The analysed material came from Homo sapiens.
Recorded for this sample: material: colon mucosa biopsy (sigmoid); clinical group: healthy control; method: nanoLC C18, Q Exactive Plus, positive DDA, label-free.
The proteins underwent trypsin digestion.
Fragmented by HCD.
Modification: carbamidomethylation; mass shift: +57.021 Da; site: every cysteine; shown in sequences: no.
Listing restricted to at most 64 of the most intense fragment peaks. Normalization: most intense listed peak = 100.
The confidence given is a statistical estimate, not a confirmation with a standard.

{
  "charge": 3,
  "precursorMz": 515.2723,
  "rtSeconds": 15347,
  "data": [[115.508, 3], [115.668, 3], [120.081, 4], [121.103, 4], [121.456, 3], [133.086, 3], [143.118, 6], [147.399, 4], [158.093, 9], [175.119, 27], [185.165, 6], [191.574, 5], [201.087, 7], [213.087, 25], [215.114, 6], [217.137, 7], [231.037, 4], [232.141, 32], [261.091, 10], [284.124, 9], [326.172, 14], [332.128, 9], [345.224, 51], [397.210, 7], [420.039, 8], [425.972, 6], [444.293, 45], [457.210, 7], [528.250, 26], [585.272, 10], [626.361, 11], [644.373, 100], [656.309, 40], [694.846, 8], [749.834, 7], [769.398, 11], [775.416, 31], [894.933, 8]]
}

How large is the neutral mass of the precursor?
1542.795 Da. Working: subtract the proton mass 1.00728 from the m/z, then multiply by 3.

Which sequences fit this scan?
APDLMQIMEAVLGR [99%]

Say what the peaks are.
175.119 is y1 +R | 232.141 is y2 +G | 345.224 is y3 +L | 444.293 is y4 +V | 644.373 is y6 +EA | 775.416 is y7 +M | 284.124 is b3 +APD | 397.210 is b4 +L | 528.250 is b5 +M | 656.309 is b6 +Q | 769.398 is b7 +I | 158.093 is y1-NH3 | 215.114 is y2-NH3 | 626.361 is y6-H2O | 201.087 is int. EA | 213.087 is int. PD | 261.091 is int. ME | 326.172 is int. PDL | 332.128 is int. MEA | 457.210 is int. PDLM | 585.272 is int. PDLMQ

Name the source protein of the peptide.
Villin-like protein (VILL, O15195), residues 216 to 229.